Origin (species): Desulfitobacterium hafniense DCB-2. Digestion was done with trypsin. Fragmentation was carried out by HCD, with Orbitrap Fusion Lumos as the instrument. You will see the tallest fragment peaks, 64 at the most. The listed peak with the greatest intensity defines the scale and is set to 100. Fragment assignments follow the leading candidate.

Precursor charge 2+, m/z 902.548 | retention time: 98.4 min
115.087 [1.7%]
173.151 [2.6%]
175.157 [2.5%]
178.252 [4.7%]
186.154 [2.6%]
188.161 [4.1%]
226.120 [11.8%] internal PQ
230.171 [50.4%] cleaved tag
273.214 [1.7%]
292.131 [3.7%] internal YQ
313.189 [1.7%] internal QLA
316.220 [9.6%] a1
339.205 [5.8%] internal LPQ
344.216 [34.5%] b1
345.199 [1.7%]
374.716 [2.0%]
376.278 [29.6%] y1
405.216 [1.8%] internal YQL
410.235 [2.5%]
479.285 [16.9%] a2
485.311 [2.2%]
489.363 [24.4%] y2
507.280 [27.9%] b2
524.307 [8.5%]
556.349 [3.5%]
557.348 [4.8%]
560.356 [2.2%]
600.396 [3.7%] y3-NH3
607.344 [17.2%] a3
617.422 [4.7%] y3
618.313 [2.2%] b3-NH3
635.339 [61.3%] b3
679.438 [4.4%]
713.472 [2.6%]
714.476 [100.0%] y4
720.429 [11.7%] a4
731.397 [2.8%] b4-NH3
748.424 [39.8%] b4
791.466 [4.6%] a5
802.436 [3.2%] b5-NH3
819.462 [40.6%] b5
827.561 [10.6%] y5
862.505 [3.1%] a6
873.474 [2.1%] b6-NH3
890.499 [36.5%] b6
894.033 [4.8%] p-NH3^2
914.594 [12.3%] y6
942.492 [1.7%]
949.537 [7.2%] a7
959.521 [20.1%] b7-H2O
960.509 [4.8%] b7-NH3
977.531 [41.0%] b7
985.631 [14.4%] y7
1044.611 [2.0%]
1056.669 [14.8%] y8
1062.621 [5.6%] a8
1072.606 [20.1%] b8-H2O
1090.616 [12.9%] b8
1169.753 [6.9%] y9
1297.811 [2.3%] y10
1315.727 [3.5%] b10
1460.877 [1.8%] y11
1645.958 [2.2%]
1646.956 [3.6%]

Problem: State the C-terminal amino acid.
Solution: K, lysine.

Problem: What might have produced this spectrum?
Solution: {"(+229.16)-NYQLAASLPQLK(+229.16)": 0.99}

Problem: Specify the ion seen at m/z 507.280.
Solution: m/z 507.280 is b2: the first 2 residues (NY), charge 1+.